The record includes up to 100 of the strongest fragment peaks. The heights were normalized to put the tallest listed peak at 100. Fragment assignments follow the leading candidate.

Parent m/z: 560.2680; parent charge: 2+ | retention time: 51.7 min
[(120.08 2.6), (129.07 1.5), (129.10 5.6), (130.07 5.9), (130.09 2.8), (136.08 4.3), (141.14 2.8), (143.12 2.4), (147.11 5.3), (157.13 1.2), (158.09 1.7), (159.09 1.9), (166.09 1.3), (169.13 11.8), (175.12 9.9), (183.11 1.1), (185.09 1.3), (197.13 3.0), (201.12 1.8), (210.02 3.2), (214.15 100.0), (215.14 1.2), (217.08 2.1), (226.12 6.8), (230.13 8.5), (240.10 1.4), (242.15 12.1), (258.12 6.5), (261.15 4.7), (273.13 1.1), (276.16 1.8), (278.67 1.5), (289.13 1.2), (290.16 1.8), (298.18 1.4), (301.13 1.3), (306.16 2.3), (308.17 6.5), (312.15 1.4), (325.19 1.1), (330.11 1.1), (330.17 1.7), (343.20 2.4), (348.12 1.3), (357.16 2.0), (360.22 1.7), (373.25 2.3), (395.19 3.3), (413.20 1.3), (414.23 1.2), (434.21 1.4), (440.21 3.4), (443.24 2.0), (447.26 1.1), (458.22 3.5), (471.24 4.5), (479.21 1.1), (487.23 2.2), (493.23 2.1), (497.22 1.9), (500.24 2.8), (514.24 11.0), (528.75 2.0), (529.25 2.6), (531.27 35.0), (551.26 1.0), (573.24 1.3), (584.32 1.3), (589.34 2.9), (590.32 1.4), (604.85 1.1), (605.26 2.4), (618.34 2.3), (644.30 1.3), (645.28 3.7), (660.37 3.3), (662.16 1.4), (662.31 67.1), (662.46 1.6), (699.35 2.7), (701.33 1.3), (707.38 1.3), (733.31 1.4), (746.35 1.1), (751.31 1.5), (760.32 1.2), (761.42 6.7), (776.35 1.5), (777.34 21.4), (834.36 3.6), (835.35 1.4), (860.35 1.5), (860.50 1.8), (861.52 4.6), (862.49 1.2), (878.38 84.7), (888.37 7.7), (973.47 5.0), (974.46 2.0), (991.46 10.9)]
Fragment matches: [(175.12, "y1 +R"), (306.16, "y2 +M"), (434.21, "y3 +Q"), (531.27, "y4 +P"), (662.31, "y5 +M"), (777.34, "y6 +D"), (878.38, "y7 +T"), (991.46, "y8 +L"), (129.07, "b1 +[+57.0215]-A"), (242.15, "b2 +L"), (343.20, "b3 +T"), (458.22, "b4 +D"), (158.09, "y1-NH3"), (289.13, "y2-NH3"), (514.24, "y4-NH3"), (645.28, "y5-NH3"), (760.32, "y6-NH3"), (487.23, "y8-H2O^2+"), (325.19, "b3-H2O"), (440.21, "b4-H2O"), (214.15, "a2"), (551.26, "precursor-H2O^2+"), (217.08, "TD internal"), (226.12, "PQ internal"), (312.15, "LTD-H2O internal"), (330.11, "TDM-H2O internal"), (330.17, "LTD internal"), (348.12, "TDM internal"), (357.16, "MPQ internal")]
ID: [+57.0215]-ALTDMPQMR
Confidence: 90%
Precursor mass error: +0.2 ppm | Bond coverage: 8 of 8 | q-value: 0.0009 | Taxon: Homo sapiens | Residues whose order the peaks leave open: none

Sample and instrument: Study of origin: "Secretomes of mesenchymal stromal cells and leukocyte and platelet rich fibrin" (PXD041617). Sample source (organism): Homo sapiens. Recorded for this sample: material: L-PRF conditioned medium; extract: conditioned medium, 3 kDa ultrafiltration. Proteolytic enzyme: trypsin. Fragment spectra were generated by HCD and measured on LTQ Orbitrap Elite.